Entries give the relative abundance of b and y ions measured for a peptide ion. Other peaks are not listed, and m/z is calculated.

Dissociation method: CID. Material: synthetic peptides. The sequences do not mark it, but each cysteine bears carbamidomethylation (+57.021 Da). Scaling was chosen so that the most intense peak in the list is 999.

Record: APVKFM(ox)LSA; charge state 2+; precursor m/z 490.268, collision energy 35
169.097	70	b2
177.087	170	y2
268.166	110	b3
272.168	20	b5^2+
290.171	60	y3
345.686	30	b6^2+
356.689	10	y6^2+
396.261	110	b4
402.228	190	b7^2+
406.223	40	y7^2+
437.206	500	y4
445.744	999	b8^2+
454.749	749	y8^2+
543.329	30	b5
584.275	80	y5
690.364	220	b6
712.370	200	y6
803.448	559	b7
811.438	280	y7
890.480	30	b8
908.491	30	y8

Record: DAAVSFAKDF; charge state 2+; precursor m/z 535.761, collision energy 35
166.086	70	y1
187.071	130	b2
258.108	450	b3
281.113	200	y2
357.177	460	b4
409.208	100	y3
442.729	40	y8^2+
444.209	130	b5
453.222	60	b9^2+
480.245	160	y4
591.277	80	b6
627.314	180	y5
662.314	130	b7
714.346	999	y6
790.409	200	b8
813.414	220	y7
884.451	90	y8
905.436	250	b9

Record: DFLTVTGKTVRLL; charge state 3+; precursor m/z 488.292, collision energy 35
263.103	190	b2
376.187	50	b3
393.763	20	y7^2+
401.287	20	y3
431.737	90	b8^2+
444.287	50	y8^2+
477.234	130	b4
493.821	60	y9^2+
500.355	10	y4
544.345	549	y10^2+
600.887	999	y11^2+
601.403	729	y5
666.388	50	b12^2+

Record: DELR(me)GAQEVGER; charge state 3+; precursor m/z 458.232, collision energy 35
175.119	60	y1
181.095	40	y3^2+
230.629	40	y4^2+
245.077	190	b2
293.153	20	b5^2+
295.151	20	y5^2+
304.162	50	y2
328.672	100	b6^2+
358.161	50	b3
359.180	130	y6^2+
361.183	999	y3
392.701	410	b7^2+
394.698	20	y7^2+
423.209	30	y8^2+
506.757	599	b9^2+
508.268	130	y9^2+
528.278	50	b4
535.267	60	b10^2+
564.810	589	y10^2+
585.299	20	b5
589.294	440	y5
599.789	100	b11^2+
629.331	120	y11^2+
656.336	150	b6
717.353	80	y6
784.395	70	b7
913.437	110	b8

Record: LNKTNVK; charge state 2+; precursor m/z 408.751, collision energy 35
147.113	139	y1
228.134	303	b2
229.142	25	b4^2+
246.181	38	y2
295.187	51	y5^2+
335.698	13	b6^2+
352.208	923	y6^2+
356.229	63	b3
360.224	63	y3
457.277	25	b4
461.272	632	y4
571.320	126	b5
589.367	999	y5
670.388	253	b6
703.410	215	y6

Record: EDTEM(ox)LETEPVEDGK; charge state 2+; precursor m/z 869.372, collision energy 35
319.161	60	y3
346.124	10	b3
387.187	20	y7^2+
448.204	110	y4
475.167	30	b4
547.272	20	y5
622.202	40	b5
632.292	20	y11^2+
644.325	999	y6
696.814	10	y12^2+
735.287	90	b6
747.337	70	y13^2+
773.368	230	y7
874.415	40	y8
965.377	60	b8
1003.458	330	y9
1094.419	190	b9
1116.542	170	y10
1263.577	100	y11
1290.541	40	b11
1392.620	20	y12
1419.583	40	b12
1534.610	20	b13

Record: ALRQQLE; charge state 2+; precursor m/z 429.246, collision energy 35
148.060	382	y1
185.128	99	b2
261.145	296	y2
299.177	49	b5^2+
341.230	542	b3
355.719	715	b6^2+
389.203	49	y3
393.727	49	y6^2+
469.288	62	b4
517.262	49	y4
597.347	518	b5
673.363	284	y5
710.431	999	b6

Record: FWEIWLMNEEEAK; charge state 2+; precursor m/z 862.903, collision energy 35
334.155	260	b2
347.193	40	y3
463.198	330	b3
476.235	60	y4
575.266	20	y9^2+
576.282	250	b4
605.278	70	y5
719.321	430	y6
762.361	290	b5
789.369	50	y12^2+
850.361	699	y7
875.445	210	b6
963.445	669	y8
1006.486	250	b7
1120.528	50	b8
1149.525	999	y9
1249.571	80	b9
1262.609	340	y10
1378.614	80	b10
1391.651	310	y11
1507.656	80	b11
1578.693	70	b12

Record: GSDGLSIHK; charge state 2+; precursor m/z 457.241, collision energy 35
145.061	70	b2
147.113	130	y1
242.648	20	y4^2+
260.088	70	b3
284.172	220	y2
299.190	70	y5^2+
317.109	80	b4
327.700	529	y6^2+
384.188	100	b8^2+
385.214	999	y7^2+
397.256	130	y3
428.730	270	y8^2+
430.193	330	b5
484.288	959	y4
517.225	40	b6
597.372	240	y5
630.309	30	b7
654.393	689	y6
767.368	589	b8
769.420	500	y7

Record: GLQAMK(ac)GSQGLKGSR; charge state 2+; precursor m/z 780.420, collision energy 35
262.151	30	y2
299.171	40	b3
319.172	190	y3
370.208	120	b4
373.219	60	y7^2+
408.208	80	b8^2+
416.735	10	y8^2+
445.246	20	y9^2+
447.267	210	y4
472.237	10	b9^2+
501.249	100	b5
530.299	100	y10^2+
557.290	20	b11^2+
560.352	80	y5
595.819	100	y11^2+
617.373	270	y6
631.338	250	y12^2+
649.848	20	b13^2+
671.354	170	b6
693.364	10	b14^2+
695.367	160	y13^2+
728.376	70	b7
745.432	150	y7
751.909	480	y14^2+
815.408	50	b8
832.464	200	y8
889.485	999	y9
943.467	50	b9
1000.488	30	b10
1059.591	460	y10
1113.572	120	b11
1190.631	210	y11
1241.667	70	b12
1261.668	180	y12
1298.688	30	b13
1385.721	50	b14
1389.727	10	y13

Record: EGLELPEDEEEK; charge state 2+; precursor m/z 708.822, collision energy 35
300.155	30	b3
389.659	10	y6^2+
429.198	50	b4
438.185	20	y7^2+
494.727	20	y8^2+
534.241	30	y4
542.282	160	b5
559.248	10	y9^2+
615.790	40	y10^2+
644.301	30	y11^2+
649.268	30	y5
768.377	30	b7
778.310	30	y6
875.363	999	y7
883.404	20	b8
988.447	190	y8
1117.490	70	y9
1270.532	10	b11

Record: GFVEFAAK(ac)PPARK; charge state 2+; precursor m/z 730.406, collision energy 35
304.166	20	b3
405.253	10	y7^2+
433.208	20	b4
440.772	10	y8^2+
471.304	40	y4
514.306	30	y9^2+
568.357	999	y5
578.827	40	y10^2+
580.277	40	b5
628.362	60	y11^2+
651.314	60	b6
701.896	20	y12^2+
722.351	80	b7
738.462	140	y6
809.499	210	y7
880.536	180	y8
892.456	350	b8
1027.605	120	y9
1156.647	50	y10
1157.599	20	b11
1313.700	40	b12

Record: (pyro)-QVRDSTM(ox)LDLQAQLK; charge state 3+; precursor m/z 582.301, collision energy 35
184.108	10	b3^2+
194.631	10	y3^2+
211.108	30	b2
230.150	30	y4^2+
241.622	20	b4^2+
260.197	240	y2
285.138	80	b5^2+
294.179	80	y5^2+
335.661	90	b6^2+
350.721	210	y6^2+
367.209	80	b3
388.255	360	y3
408.235	170	y7^2+
409.179	470	b7^2+
459.293	999	y4
464.777	320	y8^2+
465.721	529	b8^2+
482.236	120	b4
523.235	769	b9^2+
538.294	350	y9^2+
569.268	240	b5
587.351	470	y5
588.818	250	y10^2+
632.334	60	y11^2+
643.806	500	b11^2+
670.315	539	b6
679.324	709	b12^2+
689.848	110	y12^2+
700.435	799	y6
743.354	609	b13^2+
767.898	70	y13^2+
799.896	799	b14^2+
815.462	719	y7
817.351	739	b7
928.546	360	y8
930.435	150	b8
1045.462	300	b9
1158.546	30	b10
1286.604	20	b11